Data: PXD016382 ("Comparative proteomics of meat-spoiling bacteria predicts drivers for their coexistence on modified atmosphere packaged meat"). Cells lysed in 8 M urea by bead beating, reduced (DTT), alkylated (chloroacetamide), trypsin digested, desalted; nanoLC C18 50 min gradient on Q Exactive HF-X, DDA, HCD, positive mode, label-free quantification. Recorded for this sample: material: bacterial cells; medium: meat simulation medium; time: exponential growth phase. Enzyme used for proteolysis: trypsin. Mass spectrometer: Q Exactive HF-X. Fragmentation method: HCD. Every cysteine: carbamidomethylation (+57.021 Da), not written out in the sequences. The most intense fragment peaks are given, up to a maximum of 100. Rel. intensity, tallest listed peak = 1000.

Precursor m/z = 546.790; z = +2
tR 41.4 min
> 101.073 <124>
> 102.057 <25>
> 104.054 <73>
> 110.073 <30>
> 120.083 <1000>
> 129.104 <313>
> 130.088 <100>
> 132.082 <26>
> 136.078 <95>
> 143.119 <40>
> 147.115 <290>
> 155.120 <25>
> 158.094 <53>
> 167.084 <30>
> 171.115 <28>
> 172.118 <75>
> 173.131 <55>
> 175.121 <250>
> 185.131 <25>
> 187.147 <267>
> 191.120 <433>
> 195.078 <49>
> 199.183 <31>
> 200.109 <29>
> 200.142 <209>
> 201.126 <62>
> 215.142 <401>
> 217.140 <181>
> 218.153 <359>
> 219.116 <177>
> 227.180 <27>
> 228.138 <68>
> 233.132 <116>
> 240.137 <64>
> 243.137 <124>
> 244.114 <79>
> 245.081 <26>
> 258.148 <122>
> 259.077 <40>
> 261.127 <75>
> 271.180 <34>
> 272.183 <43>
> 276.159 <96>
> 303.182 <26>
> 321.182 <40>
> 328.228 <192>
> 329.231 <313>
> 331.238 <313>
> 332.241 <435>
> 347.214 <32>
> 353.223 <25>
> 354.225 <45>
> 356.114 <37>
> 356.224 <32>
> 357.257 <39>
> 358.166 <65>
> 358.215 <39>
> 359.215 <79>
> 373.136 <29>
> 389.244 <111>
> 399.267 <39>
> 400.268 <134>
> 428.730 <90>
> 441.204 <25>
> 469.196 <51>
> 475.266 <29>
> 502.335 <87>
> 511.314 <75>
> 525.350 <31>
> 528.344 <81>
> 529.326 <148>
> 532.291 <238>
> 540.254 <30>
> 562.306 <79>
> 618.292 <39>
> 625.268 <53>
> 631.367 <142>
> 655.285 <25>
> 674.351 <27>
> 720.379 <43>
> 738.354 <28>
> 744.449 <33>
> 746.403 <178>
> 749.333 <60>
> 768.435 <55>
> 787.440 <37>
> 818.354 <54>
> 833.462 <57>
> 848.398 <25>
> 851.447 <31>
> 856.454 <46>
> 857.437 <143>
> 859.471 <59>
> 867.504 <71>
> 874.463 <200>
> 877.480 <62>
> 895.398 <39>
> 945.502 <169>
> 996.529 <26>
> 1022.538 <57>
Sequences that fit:
1) FAQDELLEK (confidence 0.99)
Calculated monoisotopic mass: 1091.5499 Da; Backbone bonds with an ion: 7 of 8; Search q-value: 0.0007; Neutral mass: 1091.565 Da
Marked peaks:
| m/z | ion |
|---|---|
| 120.083 | F immonium |
| 191.120 | a_2 |
| 129.104 | y_1-H2O |
| 147.115 | y_1 |
| 874.463 | y_7 |
| 746.403 | y_6 |
| 219.116 | b_2 |
| 945.502 | y_8 |
| 857.437 | y_7-NH3 |
| 101.073 | Q immonium |
| 258.148 | y_2-H2O |
| 389.244 | y_3 |
| 130.088 | y_1-NH3 |
| 276.159 | y_2 |
| 428.730 | y_7-H2O(2+) |
| 502.335 | y_4 |
| 358.166 | internal DEL |
| 856.454 | y_7-H2O |
| 356.224 | internal ELL |
| 102.057 | E immonium |